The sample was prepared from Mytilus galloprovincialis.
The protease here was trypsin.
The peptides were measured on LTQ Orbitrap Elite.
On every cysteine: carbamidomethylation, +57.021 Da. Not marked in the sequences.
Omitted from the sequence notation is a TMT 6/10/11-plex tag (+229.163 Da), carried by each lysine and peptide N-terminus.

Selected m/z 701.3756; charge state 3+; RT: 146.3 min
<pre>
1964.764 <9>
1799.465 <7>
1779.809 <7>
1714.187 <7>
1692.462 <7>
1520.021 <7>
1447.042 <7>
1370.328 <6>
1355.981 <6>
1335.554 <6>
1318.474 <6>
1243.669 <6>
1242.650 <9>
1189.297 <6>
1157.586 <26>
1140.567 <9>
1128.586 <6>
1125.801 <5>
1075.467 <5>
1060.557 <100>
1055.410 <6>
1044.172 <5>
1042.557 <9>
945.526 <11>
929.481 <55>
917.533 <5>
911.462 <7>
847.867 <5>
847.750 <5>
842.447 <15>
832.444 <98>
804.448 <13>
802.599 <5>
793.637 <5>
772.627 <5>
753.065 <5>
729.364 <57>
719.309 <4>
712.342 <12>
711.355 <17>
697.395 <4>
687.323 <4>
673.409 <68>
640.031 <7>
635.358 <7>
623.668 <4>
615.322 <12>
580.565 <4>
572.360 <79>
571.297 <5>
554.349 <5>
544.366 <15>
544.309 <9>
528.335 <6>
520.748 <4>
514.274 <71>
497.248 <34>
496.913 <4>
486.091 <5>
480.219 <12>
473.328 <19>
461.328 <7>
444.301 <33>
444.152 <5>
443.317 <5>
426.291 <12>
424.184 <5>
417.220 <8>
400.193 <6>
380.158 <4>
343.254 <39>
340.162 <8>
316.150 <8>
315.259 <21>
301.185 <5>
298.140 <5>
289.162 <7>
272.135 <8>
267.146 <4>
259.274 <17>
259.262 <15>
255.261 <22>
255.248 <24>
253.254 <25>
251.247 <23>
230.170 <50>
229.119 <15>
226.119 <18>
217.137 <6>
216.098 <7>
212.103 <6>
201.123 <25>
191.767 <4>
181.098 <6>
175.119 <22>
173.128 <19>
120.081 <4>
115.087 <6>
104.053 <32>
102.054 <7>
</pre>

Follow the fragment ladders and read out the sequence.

The precursor sits at m/z 701.3756 with charge 3+, so the neutral mass is 2101.105 Da.

The y ions, taken from the C-terminus, build up from water plus a proton (19.018):
y1 175.119: +156.101 = R
y2 289.162: +114.043 = N
y3 417.220: +128.058 = Q
y4 514.274: +97.054 = P
y5 615.322: +101.048 = T
y6 729.364: +114.042 = N
y7 842.447: +113.083 = L/I
y8 929.481: +87.034 = S
y9 1042.557: +113.076 = L/I
y10 1157.586: +115.029 = D
The gap from the last y ion to the whole peptide (MH+) is 944.53, which corresponds to unidentified residues

Beginning at a proton (1.007), read the b ions from the N-terminus:
b1 343.254: +342.247 = L/I with the terminal +229.16
b2 444.301: +101.047 = T
b3 572.360: +128.059 = Q
b5 832.444: +260.084 = a mass that would fit E + M
b6 945.526: +113.082 = L/I
b7 1060.557: +115.031 = D

The steps fix LTQ<260.084>LDLSLNTPQNR, where a mass stands for residues that they leave open. L stands for leucine or isoleucine, which have the same mass.

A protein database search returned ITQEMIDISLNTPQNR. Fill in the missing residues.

260.084 Da is EM, whose residues add up to 260.083.
Its calculated mass is 2101.104 Da, and the precursor gives 2101.105.

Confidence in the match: 0.99
Ions assigned:
102.054 imm E
104.053 imm M
173.128 internal-IS-CO
175.119 y1+
201.123 internal-IS
216.098 internal-NT
226.119 internal-PQ
229.119 internal-ID
230.170 intact tag
272.135 y2-NH3+
289.162 y2+
298.140 internal-DIS-H2O
315.259 a1+
316.150 internal-DIS
340.162 internal-PQN
343.254 b1+
400.193 y3-NH3+
417.220 y3+
426.291 b2-H2O+
444.301 b2+
497.248 y4-NH3+
514.274 y4+
544.366 a3+
554.349 b3-H2O+
572.360 b3+
615.322 y5+
711.355 y6-H2O+
712.342 y6-NH3+
729.364 y6+
804.448 a5+
832.444 b5+
842.447 y7+
911.462 y8-H2O+
917.533 a6+
929.481 y8+
945.526 b6+
1042.557 y9+
1060.557 b7+
1140.567 y10-NH3+
1157.586 y10+
1242.650 b9-H2O+